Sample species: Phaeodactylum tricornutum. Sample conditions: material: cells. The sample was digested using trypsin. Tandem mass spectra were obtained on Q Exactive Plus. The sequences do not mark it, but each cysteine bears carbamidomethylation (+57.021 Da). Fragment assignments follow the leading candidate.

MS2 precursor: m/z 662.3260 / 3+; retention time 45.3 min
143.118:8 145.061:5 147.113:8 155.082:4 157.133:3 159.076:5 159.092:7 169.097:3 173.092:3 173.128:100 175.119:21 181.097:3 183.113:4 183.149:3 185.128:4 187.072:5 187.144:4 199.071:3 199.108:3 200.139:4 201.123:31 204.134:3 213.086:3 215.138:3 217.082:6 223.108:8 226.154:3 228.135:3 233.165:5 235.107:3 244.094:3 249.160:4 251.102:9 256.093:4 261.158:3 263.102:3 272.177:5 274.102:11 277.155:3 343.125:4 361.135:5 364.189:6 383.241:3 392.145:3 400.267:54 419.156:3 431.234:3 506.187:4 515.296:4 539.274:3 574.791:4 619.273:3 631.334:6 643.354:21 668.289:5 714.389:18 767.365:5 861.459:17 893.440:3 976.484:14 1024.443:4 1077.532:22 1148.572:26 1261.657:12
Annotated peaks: 173.128: a2, 400.267: y3, 201.123: b2, 1148.572: y11, 1077.532: y10, 175.119: y1, 643.354: y6, 714.389: y7, 861.459: y8, 976.484: y9, 1261.657: y12, 274.102: int. SGE, 251.102: int. SY, 223.108: int. SY-28, 364.189: int. SYL, 217.082: int. ES, 631.334: y12^2, 187.072: int. GE, 145.061: int. SG, 159.076: int. GE-28, 361.135: int. SGES, 249.160: int. YL-28, 185.128: int. LA, 183.113: b2-18, 256.093: int. SGE-18, 574.791: y11^2, 155.082: int. AT-18, 515.296: y4, 539.274: y10^2, 235.107: int. DF-28, 157.133: int. LA-28, 383.241: y3-17, 263.102: int. DF, 199.071: int. ES-18, 244.094: int. GAD, 277.155: int. YL, 213.086: int. DP, 226.154: int. PK, 431.234: y8^2, 173.092: int. AT
Putative peptide: SLSGESYLATDFAGADPKR
Confidence: firm, 99%
Monoisotopic mass: 1983.9538 Da | Precursor mass error: +1.2 ppm | Bonds covered: 11 of 18 | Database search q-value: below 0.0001 | Protein: Delta-1-pyrroline-5-carboxylate synthase (P5CS, B7GBH2) | Location: 721-739 | Species: Phaeodactylum tricornutum | Residues whose order the peaks leave open: S1-L2, S3-Y7, G14-A15, P17-K18